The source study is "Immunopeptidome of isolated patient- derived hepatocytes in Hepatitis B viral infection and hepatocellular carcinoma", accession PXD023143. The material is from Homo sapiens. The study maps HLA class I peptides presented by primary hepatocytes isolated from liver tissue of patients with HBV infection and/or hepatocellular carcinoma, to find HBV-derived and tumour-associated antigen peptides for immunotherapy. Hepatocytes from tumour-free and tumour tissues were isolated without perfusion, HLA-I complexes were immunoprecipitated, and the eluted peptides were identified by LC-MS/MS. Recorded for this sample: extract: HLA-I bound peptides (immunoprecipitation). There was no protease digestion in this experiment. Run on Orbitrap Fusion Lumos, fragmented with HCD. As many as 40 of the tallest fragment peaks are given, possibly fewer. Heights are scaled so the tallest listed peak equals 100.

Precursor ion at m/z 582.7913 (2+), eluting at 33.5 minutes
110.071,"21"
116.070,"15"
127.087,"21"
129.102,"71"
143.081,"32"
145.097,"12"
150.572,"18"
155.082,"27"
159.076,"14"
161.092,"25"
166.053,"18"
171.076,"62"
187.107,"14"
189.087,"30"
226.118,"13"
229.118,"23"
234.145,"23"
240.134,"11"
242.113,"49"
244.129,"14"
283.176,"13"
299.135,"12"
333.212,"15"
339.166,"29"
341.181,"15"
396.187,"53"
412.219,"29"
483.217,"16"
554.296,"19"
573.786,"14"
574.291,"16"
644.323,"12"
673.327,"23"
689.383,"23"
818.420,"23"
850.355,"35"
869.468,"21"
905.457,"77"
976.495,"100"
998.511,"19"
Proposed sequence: STASEDQIVSK
Conf.: 0.99
Modified residues: none; Calculated monoisotopic mass: 1163.5670 Da; Mass error: +0.9 ppm; Explained intensity: 52%; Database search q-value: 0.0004; Protein match: Ubiquitin carboxyl-terminal hydrolase 15 (USP15, Q9Y4E8); Organism: Homo sapiens
Identified fragments: 129.102 = y1-H2O; 159.076 = internal AS; 161.092 = a2; 171.076 = b2-H2O; 187.107 = internal VS; 189.087 = b2; 234.145 = y2; 242.113 = b3-H2O; 333.212 = y3; 573.786 = precursor-H2O(2+); 574.291 = precursor-H2O(2+)+i; 689.383 = y6; 818.420 = y7; 905.457 = y8; 976.495 = y9